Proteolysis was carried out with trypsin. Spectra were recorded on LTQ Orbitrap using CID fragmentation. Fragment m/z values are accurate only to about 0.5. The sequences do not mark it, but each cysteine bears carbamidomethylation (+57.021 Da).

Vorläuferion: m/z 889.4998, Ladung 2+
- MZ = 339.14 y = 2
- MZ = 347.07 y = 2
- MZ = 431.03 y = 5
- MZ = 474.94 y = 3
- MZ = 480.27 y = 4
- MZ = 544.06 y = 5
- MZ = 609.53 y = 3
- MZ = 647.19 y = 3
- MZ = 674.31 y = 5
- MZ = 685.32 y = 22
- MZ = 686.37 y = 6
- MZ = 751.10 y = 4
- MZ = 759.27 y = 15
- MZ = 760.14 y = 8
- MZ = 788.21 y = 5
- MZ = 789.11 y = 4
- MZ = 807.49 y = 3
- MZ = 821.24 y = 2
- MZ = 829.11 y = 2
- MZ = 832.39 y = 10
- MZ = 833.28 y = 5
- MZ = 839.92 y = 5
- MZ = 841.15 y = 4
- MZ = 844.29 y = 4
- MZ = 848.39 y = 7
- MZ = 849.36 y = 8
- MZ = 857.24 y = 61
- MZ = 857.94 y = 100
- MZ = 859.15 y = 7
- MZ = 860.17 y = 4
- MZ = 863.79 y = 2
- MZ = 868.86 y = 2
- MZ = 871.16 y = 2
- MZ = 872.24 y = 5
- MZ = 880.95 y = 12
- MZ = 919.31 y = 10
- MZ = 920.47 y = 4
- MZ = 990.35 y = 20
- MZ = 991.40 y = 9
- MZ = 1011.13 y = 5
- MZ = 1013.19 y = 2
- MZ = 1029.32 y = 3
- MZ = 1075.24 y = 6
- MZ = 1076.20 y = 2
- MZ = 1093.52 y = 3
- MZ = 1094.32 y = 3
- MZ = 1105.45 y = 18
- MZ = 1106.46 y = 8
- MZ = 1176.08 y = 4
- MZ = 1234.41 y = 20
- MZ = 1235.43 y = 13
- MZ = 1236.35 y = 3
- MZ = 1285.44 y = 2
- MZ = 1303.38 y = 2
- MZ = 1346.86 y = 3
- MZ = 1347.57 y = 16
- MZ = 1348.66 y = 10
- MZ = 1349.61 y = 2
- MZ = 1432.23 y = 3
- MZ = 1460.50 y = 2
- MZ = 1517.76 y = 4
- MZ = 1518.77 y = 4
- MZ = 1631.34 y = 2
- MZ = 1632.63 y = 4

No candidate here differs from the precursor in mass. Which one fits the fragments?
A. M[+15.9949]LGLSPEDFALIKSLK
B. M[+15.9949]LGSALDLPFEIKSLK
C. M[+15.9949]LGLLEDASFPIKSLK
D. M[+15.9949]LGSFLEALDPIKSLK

C, M[+15.9949]LGLLEDASFPIKSLK. Matched b and y ions: 15 for A, 10 for B, 22 for C and 12 for D.

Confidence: confident
Peak assignments:
685.32  y6
1234.41  y11
990.35  y9
1105.45  y10
1347.57  y12
759.27  y14^2+
1235.43  y11 isotope
919.31  y8
1348.66  y12 isotope
832.39  y7
991.40  y9 isotope
1106.46  y10 isotope
686.37  y6 isotope
1075.24  b10-H2O
833.28  y7 isotope
674.31  y12^2+
788.21  b7
431.03  b4
544.06  b5
1517.76  y14
920.47  y8 isotope
1093.52  b10
474.94  y4
347.07  y3
1460.50  y13
1303.38  b12
1285.44  b12-H2O
1076.20  b10-H2O isotope